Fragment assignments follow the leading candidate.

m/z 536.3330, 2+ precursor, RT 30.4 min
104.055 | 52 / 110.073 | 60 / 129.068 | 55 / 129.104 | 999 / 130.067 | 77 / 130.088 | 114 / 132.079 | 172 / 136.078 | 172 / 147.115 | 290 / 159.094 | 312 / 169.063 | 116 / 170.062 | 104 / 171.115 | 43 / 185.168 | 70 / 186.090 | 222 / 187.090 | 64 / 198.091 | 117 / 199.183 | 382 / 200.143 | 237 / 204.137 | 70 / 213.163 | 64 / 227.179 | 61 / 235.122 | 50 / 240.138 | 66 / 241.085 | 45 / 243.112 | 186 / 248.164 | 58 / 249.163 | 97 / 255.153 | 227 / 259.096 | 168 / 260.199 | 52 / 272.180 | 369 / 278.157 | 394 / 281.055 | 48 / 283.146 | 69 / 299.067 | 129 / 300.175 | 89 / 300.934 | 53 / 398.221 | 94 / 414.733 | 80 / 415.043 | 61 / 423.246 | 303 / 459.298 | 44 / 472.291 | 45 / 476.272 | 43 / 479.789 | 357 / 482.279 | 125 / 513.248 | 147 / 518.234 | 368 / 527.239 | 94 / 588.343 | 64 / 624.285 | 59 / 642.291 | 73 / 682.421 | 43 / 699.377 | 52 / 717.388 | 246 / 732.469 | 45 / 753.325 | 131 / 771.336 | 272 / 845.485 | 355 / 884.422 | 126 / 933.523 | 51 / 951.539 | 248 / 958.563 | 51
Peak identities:
147.115,y1 +K
260.199,y2 +L
459.298,y4 +AQ
588.343,y5 +E
717.388,y6 +E
845.485,y7 +K
423.246,y7 2+
958.563,y8 +I
479.789,y8 2+
227.179,b2 +LI
129.104,y1-H2O
130.088,y1-NH3
699.377,y6-H2O
414.733,y7-NH3 2+
398.221,b7-NH3 2+
199.183,a2
What it could be:
#1 LIKEEAQLK (confidence 99%)
Elemental formula: C48H86N12O15
Calculated mass: 1070.6336 Da
Precursor mass error: +16.7 ppm
Matched intensity: 37%
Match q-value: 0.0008
From protein: DNA mismatch repair protein MutL (mutL, A0AAW9K099)
Position in protein: 498-506
Species: Carnobacterium maltaromaticum
Measured neutral mass: 1070.651 Da
Stretches of unproven order: A6-Q7

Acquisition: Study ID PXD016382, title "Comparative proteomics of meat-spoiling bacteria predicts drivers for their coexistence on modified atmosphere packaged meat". Sample details: material: bacterial cells; medium: meat simulation medium; time: exponential growth phase. Cleavage enzyme: trypsin. Fragment spectra were generated by HCD and measured on Q Exactive HF-X.